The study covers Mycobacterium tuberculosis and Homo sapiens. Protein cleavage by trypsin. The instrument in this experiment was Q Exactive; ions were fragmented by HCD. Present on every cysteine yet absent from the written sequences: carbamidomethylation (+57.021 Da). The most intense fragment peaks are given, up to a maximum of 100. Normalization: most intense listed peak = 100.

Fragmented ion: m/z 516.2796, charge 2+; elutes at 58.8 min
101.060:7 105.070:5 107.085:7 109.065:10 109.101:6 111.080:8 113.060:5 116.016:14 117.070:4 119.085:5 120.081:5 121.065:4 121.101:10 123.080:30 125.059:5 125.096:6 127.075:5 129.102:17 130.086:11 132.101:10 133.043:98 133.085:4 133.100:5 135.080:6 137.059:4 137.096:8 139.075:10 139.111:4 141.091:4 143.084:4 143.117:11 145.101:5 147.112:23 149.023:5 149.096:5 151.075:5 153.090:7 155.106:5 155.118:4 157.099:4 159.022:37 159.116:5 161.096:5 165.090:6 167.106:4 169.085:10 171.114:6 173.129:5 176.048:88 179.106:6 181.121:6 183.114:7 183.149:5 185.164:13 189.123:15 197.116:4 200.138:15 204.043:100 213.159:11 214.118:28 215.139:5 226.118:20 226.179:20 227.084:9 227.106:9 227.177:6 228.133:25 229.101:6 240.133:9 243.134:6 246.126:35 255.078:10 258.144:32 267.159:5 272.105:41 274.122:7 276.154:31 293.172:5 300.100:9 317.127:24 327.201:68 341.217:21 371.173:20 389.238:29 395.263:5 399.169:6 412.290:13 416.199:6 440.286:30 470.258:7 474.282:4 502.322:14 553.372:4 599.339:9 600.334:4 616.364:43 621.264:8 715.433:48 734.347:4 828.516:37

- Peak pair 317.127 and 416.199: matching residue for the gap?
  The peaks are 99.072 apart, matching valine (V) with residue mass 99.068.

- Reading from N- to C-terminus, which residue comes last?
  Lysine, K.

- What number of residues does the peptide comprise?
  8 residues.

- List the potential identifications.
  (+43.01)-CLVNLIEK
Match probability: 90%

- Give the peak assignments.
  129.102,y1-H2O
130.086,y1-NH3
133.043,C(cam) immonium
147.112,y1
176.048,a1
204.043,b1
258.144,y2-H2O
276.154,y2
317.127,b2
327.201,int. LVN
341.217,int. NLI
389.238,y3
416.199,b3
440.286,int. LVNL
470.258,int. NLIE
502.322,y4
599.339,y5-NH3
616.364,y5
715.433,y6
828.516,y7

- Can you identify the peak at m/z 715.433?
  The signal at m/z 715.433 is annotated y6: the last 6 residues (VNLIEK), charge 1+.